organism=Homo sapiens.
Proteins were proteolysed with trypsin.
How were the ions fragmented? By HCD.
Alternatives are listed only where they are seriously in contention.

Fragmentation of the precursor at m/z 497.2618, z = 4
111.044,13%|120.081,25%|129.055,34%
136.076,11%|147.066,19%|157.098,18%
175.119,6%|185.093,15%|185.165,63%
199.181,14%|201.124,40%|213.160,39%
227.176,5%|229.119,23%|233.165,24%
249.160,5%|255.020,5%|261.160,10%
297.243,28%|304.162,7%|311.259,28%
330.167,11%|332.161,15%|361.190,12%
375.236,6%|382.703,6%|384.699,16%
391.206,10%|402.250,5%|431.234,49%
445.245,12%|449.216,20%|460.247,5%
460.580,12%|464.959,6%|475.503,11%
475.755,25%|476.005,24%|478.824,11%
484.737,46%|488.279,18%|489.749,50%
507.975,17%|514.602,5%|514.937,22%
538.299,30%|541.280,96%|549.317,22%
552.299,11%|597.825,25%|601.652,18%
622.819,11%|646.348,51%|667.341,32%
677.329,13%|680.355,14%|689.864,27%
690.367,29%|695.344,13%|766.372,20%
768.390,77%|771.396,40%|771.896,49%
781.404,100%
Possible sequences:
- SPFIYSPIIAHNRGEER: 99%
Modified residues: none | Chemical formula: C89H136N26O26 | Monoisotopic mass: 1985.0119 Da | Precursor mass error: +3.1 ppm | Explained intensity: 40% | Cleavages seen: 12 of 16 | Protein: Trafficking protein particle complex subunit 9 (TRAPPC9, Q96Q05) | Residues: 569-585
Fragment ions: 175.119 y1+ | 304.162 y2+ | 449.216 y7++ | 484.737 y8++ | 541.280 y9++ | 361.190 y9+++ | 597.825 y10++ | 646.348 y11++ | 431.234 y11+++ | 689.864 y12++ | 460.247 y12+++ | 771.396 y13++ | 514.602 y13+++ | 552.299 y14+++ | 475.503 y16++++ | 185.093 b2+ | 332.161 b3+ | 445.245 b4+ | 695.344 b6+ | 677.329 b6-H2O+ | 157.098 a2+ | 120.081 immonium F | 136.076 immonium Y | 690.367 y12++ isotope | 771.896 y13++ isotope